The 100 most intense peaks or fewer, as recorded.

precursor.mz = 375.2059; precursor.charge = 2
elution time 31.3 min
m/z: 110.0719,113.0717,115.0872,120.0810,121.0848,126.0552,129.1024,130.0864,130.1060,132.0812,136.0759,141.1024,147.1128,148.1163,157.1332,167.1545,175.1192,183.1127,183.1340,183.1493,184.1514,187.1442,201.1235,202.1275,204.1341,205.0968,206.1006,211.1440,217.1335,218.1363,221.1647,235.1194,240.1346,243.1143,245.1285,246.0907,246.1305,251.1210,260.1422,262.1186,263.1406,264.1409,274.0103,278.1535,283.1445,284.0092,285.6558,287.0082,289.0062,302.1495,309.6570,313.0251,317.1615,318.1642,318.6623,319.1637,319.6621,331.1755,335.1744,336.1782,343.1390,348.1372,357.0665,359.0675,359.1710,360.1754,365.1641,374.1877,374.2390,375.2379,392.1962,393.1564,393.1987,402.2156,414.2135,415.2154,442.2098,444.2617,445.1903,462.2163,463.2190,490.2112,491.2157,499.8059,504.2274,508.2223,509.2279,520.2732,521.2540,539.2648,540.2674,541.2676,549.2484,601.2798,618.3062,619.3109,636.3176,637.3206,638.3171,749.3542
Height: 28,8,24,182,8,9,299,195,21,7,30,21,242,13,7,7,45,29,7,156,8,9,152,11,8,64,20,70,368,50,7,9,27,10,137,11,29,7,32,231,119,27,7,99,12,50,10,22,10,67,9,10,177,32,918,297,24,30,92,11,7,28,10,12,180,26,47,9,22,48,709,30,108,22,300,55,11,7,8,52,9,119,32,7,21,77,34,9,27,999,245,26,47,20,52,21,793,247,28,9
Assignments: 120.08 (imm F), 121.08 (imm F M+1), 129.10 (y1-H2O), 130.09 (y1-NH3), 130.11 (y1-H2O M+1), 147.11 (y1), 148.12 (y1 M+1), 183.15 (a2), 184.15 (a2 M+1), 205.10 (internal FG), 206.10 (internal FG M+1), 211.14 (b2), 217.13 (internal PF-CO), 218.14 (internal PF-CO M+1), 245.13 (internal PF), 246.09 (internal GGM), 246.13 (internal PF M+1), 260.14 (y2-H2O), 262.12 (internal FGG), 278.15 (y2), 302.15 (internal PFG), 317.16 (y3-H2O), 318.16 (y3-H2O M+1), 318.66 (y6^2+), 319.16 (y6^2+ M+1), 319.66 (y6^2+ M+2), 335.17 (y3), 336.18 (y3 M+1), 359.17 (internal PFGG), 360.18 (internal PFGG M+1), 374.19 (y4-H2O), 392.20 (y4), 393.16 (internal FGGM), 393.20 (y4 M+1), 490.21 (internal PFGGM), 491.22 (internal PFGGM M+1), 539.26 (y5), 540.27 (y5 M+1), 541.27 (y5 M+2), 636.32 (y6), 637.32 (y6 M+1)
Putative peptide: LPFGGMK
Certainty: 0.99
Modified residues: none | Matched intensity: 81% | Bonds covered: 6 of 6 | Observed mass: 748.397 Da | Order not fixed by the main ion series: none

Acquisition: Source species: Homo sapiens. Fragmented using HCD.